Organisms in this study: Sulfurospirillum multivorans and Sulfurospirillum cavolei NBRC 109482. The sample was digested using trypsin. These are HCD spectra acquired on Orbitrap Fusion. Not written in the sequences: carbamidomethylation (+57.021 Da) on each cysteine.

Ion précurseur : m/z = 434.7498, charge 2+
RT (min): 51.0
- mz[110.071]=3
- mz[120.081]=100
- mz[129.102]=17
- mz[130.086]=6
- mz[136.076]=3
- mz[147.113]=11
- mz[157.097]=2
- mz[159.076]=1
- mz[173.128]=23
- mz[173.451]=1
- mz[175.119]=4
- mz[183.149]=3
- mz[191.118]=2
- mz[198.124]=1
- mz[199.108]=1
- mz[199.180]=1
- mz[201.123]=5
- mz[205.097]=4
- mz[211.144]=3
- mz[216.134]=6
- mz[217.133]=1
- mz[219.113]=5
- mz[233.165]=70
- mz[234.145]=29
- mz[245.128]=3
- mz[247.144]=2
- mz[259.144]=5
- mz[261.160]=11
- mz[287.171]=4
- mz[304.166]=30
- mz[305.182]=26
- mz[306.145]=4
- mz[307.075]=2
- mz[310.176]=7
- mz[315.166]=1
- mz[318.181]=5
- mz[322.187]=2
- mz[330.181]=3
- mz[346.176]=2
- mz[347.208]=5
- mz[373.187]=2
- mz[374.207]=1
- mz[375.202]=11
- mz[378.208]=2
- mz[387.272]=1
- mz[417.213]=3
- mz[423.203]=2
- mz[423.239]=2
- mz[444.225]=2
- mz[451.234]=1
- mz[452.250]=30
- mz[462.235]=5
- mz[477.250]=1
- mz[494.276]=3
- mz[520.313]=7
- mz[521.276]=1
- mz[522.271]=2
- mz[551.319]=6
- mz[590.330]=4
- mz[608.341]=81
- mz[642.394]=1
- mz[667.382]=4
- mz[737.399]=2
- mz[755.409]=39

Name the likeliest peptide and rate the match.
LFGVFASK [99%]

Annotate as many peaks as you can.
Imm-F = 120.081, y1-H2O = 129.102, y1-NH3 = 130.086, y1 = 147.113, GV internal = 157.097, AS internal = 159.076, FA-CO internal = 191.118, FG internal = 205.097, y2-H2O = 216.134, FA internal = 219.113, a2 = 233.165, y2 = 234.145, VF internal = 247.144, b2 = 261.160, y3-H2O = 287.171, FGV internal = 304.166, y3 = 305.182, FAS internal = 306.145, b3 = 318.181, GVFA internal = 375.202, y7^2 = 378.208, FGVF internal = 451.234, y4 = 452.250, y5 = 551.319, y6-H2O = 590.330, y6 = 608.341, y7-H2O = 737.399, y7 = 755.409